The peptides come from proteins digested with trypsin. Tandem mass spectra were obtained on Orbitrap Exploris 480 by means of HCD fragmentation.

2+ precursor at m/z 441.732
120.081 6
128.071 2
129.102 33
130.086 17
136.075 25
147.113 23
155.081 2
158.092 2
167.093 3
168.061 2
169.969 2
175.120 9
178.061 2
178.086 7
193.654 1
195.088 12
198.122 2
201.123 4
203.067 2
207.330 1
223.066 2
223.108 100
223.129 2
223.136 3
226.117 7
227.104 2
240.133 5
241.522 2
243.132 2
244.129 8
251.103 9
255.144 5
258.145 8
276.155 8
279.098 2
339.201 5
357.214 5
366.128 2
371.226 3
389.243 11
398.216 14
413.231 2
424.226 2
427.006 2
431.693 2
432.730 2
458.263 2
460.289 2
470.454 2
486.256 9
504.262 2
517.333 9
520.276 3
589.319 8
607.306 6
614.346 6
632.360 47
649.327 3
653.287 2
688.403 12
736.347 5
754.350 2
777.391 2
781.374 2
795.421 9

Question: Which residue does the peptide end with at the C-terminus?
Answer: That is lysine (K).

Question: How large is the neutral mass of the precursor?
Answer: The expression (m/z − 1.00728) × 2 evaluates to 881.449 Da.

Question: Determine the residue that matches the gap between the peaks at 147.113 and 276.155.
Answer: The gap is 129.042, which matches glutamate (E), residue mass 129.043.

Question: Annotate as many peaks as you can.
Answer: 129.102 [y1-H2O+], 130.086 [y1-NH3+], 136.075 [imm. Y], 147.113 [y1+], 223.108 [a2+], 243.132 [int LE], 244.129 [int DK], 251.103 [b2+], 258.145 [y2-H2O+], 276.155 [y2+], 279.098 [int YD], 357.214 [int DKL], 366.128 [b3+], 371.226 [y3-H2O+], 389.243 [y3+], 398.216 [y6++], 432.730 [parent-H2O++], 486.256 [int DKLE], 517.333 [y4+], 520.276 [int YDKL], 607.306 [b5+], 614.346 [y5-H2O+], 632.360 [y5+], 736.347 [b6+], 795.421 [y6+]

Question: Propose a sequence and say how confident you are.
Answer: SYDKLEK
Match confidence: confident

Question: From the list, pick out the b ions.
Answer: b2, b3, b5 and b6.

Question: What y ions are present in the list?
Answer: y1, y2, y3, y4, y5 and y6.

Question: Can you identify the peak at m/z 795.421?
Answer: That peak, m/z 795.421, is y6+: the last 6 residues (YDKLEK), charge 1+.

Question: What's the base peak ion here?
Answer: The peak at m/z 223.108 is assigned to a2+, which represents the first 2 residues (SY), charge 1+, minus CO.